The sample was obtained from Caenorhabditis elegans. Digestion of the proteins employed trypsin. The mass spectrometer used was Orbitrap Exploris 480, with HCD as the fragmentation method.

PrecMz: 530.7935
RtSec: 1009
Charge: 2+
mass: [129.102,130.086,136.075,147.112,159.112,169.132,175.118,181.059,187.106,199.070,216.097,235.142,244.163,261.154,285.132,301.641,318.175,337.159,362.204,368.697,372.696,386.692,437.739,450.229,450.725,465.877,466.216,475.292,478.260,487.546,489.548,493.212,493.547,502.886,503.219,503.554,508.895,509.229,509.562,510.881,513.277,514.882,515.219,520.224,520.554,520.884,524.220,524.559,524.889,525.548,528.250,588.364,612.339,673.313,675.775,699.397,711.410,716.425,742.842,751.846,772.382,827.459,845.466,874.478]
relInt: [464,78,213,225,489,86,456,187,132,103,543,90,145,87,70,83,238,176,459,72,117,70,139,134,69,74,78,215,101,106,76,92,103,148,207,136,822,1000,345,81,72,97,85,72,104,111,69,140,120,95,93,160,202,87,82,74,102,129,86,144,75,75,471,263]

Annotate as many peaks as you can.
159.112 is a2 | 129.102 is y1-H2O | 874.478 is y7 | 147.112 is y1 | 475.292 is y4 | 136.075 is imm Y | 612.339 is y5 | 437.739 is y7²⁺ | 187.106 is b2 | 711.410 is y6 | 478.260 is y8-H2O²⁺ | 130.086 is y1-NH3

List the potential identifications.
SVYVHQLSK, probability 98%

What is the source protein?
Ribosome biogenesis protein BOP1 homolog (Y48B6A.1, Q9U2A9), residues 486 to 494.

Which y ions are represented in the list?
y1, y4, y5, y6 and y7.

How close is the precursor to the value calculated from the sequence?
The mass error is +1.1 ppm, as the calculated m/z is 530.7929.